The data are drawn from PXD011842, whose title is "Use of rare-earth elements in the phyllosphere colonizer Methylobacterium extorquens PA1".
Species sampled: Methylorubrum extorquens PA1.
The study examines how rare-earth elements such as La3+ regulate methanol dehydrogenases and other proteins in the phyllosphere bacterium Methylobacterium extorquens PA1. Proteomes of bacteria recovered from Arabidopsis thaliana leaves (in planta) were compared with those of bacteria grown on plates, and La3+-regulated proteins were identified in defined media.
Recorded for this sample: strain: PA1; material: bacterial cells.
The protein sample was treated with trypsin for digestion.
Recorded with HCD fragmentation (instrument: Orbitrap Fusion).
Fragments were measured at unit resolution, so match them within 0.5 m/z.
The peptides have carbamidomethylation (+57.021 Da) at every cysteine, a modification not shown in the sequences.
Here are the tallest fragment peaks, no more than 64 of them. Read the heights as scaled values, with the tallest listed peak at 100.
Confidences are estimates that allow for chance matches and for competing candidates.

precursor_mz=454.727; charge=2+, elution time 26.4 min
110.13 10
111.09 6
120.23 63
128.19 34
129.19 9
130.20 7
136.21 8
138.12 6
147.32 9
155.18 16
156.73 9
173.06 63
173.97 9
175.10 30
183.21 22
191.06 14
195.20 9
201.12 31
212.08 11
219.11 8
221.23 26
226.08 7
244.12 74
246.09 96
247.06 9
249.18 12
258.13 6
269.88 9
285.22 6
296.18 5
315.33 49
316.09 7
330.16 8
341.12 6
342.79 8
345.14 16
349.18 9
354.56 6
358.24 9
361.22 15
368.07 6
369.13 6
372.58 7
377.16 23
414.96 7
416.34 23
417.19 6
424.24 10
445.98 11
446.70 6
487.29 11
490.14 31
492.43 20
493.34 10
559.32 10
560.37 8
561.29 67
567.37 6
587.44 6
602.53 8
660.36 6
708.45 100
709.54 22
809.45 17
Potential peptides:
#1 VTFAEDAR - confident
Mods: none
Elemental formula: C39H61N11O14
Calculated monoisotopic mass: 907.4399 Da
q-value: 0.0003
From protein: phosphoglucomutase (alpha-D-glucose-1,6-bisphosphate-dependent) (KEC54_16130, A0AAX3WD20)
Neutral mass: 907.439 Da
Stretches of unproven order: none
Peak assignments: 120.23 (imm(F)); 173.06 (a2); 175.10 (y1); 183.21 (b2-18); 201.12 (b2); 246.09 (y2); 330.16 (b3-18); 361.22 (y3); 445.98 (precursor-18^2+); 490.14 (y4); 561.29 (y5); 708.45 (y6); 709.54 (y6 iso1); 809.45 (y7)